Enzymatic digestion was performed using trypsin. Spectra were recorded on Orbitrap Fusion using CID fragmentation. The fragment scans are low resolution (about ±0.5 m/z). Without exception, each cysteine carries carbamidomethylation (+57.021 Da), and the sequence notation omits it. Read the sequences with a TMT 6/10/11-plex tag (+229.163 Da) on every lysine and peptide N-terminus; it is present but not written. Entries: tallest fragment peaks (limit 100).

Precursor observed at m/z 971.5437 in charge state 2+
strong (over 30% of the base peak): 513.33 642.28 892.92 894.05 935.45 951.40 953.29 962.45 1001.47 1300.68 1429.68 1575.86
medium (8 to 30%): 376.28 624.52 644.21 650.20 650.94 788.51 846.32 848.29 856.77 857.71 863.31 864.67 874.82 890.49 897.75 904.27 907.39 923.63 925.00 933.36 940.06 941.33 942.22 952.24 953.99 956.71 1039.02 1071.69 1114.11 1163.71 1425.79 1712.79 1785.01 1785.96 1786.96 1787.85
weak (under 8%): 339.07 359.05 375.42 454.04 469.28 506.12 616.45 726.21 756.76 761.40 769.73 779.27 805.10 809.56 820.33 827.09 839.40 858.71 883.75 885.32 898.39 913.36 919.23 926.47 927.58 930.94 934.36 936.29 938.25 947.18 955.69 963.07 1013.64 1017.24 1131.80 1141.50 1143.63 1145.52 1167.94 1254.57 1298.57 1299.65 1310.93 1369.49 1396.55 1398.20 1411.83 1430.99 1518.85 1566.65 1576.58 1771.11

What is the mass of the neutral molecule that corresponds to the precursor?
With 1.00728 as the proton mass, (m/z − 1.00728) × 2 = 1941.073 Da.

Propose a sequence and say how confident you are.
HGGYKPSDEHK (near certain)

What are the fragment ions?
376.28 -> y1, 513.33 -> y2, 616.45 -> a4, 642.28 -> y3, 644.21 -> b4, 650.94 -> b8++, 788.51 -> y10++, 941.33 -> y6, 942.22 -> y6 iso1, 962.45 -> parent-H2O++, 1001.47 -> b5, 1300.68 -> b8, 1411.83 -> b9-H2O, 1429.68 -> b9, 1518.85 -> y9, 1566.65 -> b10, 1575.86 -> y10

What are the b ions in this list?
b4, b5, b8, b9 and b10.